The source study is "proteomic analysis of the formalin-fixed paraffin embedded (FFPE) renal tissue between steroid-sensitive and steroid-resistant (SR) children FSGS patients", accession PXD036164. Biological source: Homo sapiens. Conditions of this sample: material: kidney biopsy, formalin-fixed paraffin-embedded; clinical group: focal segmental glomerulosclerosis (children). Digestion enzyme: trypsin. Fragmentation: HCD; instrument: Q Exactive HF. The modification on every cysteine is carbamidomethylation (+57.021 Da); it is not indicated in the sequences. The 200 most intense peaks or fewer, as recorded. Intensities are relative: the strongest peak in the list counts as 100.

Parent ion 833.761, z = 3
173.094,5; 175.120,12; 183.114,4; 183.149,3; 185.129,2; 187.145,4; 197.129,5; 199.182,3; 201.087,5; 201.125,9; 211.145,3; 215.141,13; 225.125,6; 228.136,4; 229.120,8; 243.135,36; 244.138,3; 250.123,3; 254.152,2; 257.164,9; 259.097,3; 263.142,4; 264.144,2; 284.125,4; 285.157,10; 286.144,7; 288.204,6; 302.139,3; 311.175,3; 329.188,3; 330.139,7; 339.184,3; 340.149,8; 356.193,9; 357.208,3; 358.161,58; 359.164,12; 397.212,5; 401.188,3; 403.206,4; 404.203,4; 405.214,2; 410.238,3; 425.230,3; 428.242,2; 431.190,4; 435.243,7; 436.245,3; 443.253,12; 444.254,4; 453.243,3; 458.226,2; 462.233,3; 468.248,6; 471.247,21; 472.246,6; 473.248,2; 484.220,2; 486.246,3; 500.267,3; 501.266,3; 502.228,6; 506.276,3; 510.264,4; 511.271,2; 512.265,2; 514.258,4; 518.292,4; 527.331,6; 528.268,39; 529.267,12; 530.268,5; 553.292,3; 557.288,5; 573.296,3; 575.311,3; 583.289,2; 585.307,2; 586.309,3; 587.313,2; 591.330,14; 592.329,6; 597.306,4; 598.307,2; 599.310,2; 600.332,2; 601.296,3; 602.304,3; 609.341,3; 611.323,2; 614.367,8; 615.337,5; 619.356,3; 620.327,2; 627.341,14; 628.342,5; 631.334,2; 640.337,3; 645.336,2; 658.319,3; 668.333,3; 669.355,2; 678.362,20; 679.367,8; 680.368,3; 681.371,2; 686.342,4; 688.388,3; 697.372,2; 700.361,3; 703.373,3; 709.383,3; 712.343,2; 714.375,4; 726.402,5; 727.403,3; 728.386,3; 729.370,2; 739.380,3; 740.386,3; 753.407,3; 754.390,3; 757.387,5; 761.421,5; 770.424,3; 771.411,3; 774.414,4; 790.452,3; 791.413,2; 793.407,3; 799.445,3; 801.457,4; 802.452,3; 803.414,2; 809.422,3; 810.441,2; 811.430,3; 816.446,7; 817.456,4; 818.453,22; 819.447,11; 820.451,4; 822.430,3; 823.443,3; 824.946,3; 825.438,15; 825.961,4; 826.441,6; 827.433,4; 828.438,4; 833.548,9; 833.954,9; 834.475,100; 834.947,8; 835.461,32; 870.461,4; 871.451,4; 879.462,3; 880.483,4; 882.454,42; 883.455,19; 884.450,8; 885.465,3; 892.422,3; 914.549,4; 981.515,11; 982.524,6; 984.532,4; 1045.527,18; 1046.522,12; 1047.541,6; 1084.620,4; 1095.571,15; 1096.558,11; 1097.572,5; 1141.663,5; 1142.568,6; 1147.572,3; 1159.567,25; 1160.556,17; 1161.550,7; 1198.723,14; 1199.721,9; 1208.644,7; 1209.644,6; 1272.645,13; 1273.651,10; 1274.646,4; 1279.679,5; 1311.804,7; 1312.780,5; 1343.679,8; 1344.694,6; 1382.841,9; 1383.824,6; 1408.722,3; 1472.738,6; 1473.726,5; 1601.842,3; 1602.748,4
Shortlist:
- [Formyl]-TIDIGVVTAEEALNYGFSGVM[Oxidation]LR	probable, 90%
Elemental formula: C110H175N27O37S
Calculated mass: 2498.2363 Da
Backbone bonds with an ion: 18 of 22
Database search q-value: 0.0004
Source protein: NADH dehydrogenase [ubiquinone] iron-sulfur protein 2, mitochondrial (NDUFS2, O75306)
Position in protein: 272-294
Precursor neutral mass: 2498.261 Da
Residues the ladder does not order: T1-I2, T8-E10, G19-V20
Explained peaks:
* 173.094 = internal TA
* 175.120 = y1
* 183.114 = internal VT-H2O
* 185.129 = internal AL
* 201.087 = internal AE
* 201.125 = internal VT
* 215.141 = a2
* 225.125 = b2-H2O
* 228.136 = internal LN
* 229.120 = internal ID
* 243.135 = b2
* 244.138 = b2 iso1
* 288.204 = y2
* 340.149 = b3-H2O
* 358.161 = b3
* 359.164 = b3 iso1
* 435.243 = y3
* 436.245 = y3 iso1
* 443.253 = a4
* 444.254 = a4 iso1
* 453.243 = b4-H2O
* 462.233 = internal ALNY
* 471.247 = b4
* 472.246 = b4 iso1
* 473.248 = b4 iso2
* 510.264 = b5-H2O
* 511.271 = b5-H2O iso1
* 514.258 = y9-H2O 2+
* 527.331 = y5-CH4SO
* 528.268 = b5
* 529.267 = b5 iso1
* 530.268 = b5 iso2
* 591.330 = y5
* 592.329 = y5 iso1
* 614.367 = y6-CH4SO
* 627.341 = b6
* 628.342 = b6 iso1
* 678.362 = y6
* 679.367 = y6 iso1
* 680.368 = y6 iso2
* 681.371 = y6 iso3
* 726.402 = b7
* 727.403 = b7 iso1
* 818.453 = y8-CH4SO
* 825.438 = y7
* 826.441 = y7 iso1
* 880.483 = b9-H2O
* 882.454 = y8
* 883.455 = y8 iso1
* 981.515 = y9-CH4SO
* 982.524 = y9-CH4SO iso1
* 1045.527 = y9
* 1046.522 = y9 iso1
* 1159.567 = y10
* 1208.644 = y11-CH4SO
* 1209.644 = y11-CH4SO iso1
* 1272.645 = y11
* 1273.651 = y11 iso1
* 1274.646 = y11 iso2
* 1279.679 = y12-CH4SO
* 1343.679 = y12
* 1408.722 = y13-CH4SO
* 1472.738 = y13